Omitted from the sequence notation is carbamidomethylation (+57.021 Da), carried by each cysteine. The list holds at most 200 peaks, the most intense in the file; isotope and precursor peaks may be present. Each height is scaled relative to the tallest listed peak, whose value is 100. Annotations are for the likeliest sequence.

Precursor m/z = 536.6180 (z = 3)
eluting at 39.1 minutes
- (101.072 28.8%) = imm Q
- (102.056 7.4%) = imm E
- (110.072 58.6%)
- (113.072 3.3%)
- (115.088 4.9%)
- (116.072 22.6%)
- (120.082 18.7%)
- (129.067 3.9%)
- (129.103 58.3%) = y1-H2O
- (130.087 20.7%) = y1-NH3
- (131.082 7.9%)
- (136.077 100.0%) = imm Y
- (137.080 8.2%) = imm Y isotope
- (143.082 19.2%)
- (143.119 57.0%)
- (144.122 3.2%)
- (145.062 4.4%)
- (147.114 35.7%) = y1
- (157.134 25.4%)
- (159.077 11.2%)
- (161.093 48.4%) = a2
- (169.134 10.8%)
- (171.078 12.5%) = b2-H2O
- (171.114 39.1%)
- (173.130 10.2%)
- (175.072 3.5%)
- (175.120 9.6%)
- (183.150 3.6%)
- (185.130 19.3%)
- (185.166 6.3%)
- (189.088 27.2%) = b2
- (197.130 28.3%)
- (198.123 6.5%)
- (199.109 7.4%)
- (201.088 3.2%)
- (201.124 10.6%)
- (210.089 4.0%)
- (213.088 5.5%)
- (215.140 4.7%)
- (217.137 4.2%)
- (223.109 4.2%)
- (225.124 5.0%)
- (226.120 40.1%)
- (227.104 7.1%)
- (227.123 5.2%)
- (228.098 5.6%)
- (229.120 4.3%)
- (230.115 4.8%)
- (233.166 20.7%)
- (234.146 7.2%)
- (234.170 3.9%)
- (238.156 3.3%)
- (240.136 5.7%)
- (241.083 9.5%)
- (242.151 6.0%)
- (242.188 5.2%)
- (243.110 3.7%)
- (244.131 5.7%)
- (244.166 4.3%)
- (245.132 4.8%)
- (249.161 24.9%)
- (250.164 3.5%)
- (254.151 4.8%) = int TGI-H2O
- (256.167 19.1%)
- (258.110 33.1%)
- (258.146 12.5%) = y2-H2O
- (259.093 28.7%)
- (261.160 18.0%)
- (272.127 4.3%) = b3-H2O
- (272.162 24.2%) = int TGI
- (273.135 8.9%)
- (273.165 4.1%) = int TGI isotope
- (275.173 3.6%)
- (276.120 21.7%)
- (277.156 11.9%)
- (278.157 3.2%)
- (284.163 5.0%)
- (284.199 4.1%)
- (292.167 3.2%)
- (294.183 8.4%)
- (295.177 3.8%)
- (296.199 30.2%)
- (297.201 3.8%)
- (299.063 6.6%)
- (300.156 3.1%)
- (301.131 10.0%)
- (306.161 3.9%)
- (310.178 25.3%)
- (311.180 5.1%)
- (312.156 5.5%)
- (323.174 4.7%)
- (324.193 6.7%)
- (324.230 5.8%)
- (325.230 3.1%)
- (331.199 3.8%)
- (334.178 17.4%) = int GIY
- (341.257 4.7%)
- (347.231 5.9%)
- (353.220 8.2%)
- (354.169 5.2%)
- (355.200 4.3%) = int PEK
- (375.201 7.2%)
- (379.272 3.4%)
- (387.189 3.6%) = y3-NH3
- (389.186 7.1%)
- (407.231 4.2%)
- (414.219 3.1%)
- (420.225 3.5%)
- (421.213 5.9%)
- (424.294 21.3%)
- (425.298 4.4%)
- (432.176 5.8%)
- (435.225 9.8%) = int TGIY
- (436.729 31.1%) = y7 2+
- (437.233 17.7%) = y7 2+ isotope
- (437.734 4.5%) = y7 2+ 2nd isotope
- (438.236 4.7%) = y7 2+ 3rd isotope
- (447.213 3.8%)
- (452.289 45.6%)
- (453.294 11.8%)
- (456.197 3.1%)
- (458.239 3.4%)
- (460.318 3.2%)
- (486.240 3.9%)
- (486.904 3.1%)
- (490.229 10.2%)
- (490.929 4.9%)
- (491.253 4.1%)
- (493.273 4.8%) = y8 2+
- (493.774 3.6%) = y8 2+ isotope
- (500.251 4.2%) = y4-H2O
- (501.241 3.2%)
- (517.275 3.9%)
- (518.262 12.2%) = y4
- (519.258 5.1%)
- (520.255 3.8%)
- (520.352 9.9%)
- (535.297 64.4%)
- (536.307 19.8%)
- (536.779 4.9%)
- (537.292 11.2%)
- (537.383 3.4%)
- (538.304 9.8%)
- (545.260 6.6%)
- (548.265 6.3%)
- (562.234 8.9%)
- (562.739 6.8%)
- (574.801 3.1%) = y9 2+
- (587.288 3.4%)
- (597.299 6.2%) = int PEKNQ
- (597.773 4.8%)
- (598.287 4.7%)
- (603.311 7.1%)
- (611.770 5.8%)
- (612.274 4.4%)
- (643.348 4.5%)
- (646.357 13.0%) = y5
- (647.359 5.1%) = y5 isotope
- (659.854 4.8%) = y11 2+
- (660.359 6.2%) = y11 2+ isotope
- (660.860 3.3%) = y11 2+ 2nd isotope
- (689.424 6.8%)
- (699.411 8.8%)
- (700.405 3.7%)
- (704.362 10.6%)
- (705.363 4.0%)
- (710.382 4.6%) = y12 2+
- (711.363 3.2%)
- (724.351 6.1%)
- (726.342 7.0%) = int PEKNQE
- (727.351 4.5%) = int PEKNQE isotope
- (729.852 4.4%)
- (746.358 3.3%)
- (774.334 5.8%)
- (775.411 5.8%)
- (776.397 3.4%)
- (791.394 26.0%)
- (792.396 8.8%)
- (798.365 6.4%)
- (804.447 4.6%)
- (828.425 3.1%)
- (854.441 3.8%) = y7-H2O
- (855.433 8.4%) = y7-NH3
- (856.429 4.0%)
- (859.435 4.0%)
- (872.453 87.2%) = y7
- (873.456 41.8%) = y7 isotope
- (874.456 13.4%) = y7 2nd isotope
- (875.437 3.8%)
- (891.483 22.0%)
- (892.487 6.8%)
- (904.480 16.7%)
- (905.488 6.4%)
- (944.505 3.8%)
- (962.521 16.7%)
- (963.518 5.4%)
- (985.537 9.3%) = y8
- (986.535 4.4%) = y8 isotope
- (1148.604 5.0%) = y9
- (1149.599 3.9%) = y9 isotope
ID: TSTGIYIPEKNQEK
Assignment confidence: near certain
Mods: none; Elemental formula: C70H114N18O25; Monoisotopic mass: 1606.8203 Da; Cleavages seen: 8 of 13; Protein's organism: Candida albicans; Measured neutral mass: 1606.832 Da; Residues the ladder does not order: T1-S2, G4-I5, P8-E9, N11-E13

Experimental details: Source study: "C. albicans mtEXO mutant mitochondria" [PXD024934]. The sample originates from Candida albicans. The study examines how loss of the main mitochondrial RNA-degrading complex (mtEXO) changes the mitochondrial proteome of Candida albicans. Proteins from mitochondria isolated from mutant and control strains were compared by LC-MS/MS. The sample: material: isolated mitochondria; extract: FASP trypsin digest. The digesting enzyme was trypsin. Instrument used: LTQ Orbitrap Elite. Fragmentation used: HCD.